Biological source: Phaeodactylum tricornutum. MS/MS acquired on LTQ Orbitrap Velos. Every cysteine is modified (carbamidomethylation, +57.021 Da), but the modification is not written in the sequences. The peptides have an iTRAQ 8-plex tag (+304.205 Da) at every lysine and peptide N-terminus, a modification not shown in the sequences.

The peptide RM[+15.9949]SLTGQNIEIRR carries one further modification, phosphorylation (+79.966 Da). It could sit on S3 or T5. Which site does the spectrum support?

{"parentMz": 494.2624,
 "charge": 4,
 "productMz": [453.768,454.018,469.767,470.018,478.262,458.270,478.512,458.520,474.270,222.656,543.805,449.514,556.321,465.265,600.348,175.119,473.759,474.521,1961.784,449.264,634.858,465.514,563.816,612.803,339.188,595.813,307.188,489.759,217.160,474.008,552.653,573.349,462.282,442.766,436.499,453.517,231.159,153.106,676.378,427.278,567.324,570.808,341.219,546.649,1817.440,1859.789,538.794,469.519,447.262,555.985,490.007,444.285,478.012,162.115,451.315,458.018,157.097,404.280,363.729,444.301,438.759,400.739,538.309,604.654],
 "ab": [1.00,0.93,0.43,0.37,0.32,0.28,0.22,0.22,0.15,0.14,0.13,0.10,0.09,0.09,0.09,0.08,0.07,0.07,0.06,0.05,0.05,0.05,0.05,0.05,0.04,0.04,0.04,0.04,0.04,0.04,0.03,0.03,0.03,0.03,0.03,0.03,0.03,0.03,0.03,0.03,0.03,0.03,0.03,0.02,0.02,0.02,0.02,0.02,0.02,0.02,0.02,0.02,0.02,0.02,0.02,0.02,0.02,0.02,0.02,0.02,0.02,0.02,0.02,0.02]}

Site = S3; peptide = RM[+15.9949]S[+79.9663]LTGQNIEIRR. Judged by y9 2+ at 543.805 and y10 2+ at 600.348, the fit is to S3 and not to T5.

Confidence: very high
Peak annotations: 175.12 is y1; 444.30 is y3; 222.66 is y3 2+; 573.35 is y4; 400.74 is y6 2+; 543.81 is y9 2+; 600.35 is y10 2+; 231.16 is b1 2+; 427.28 is y3-NH3; 556.32 is y4-NH3; 634.86 is y11-H3PO4 2+; 339.19 is b3-H3PO4 2+; 538.79 is b7-H3PO4 2+; 595.81 is b8-H3PO4 2+; 469.77 is prec-H3PO4 4+; 478.26 is prec-CH4SO 4+; 489.76 is prec-H2O 4+; 490.01 is prec-NH3 4+; 470.02 is prec-H3PO4 4+ isotope; 478.51 is prec-CH4SO 4+ isotope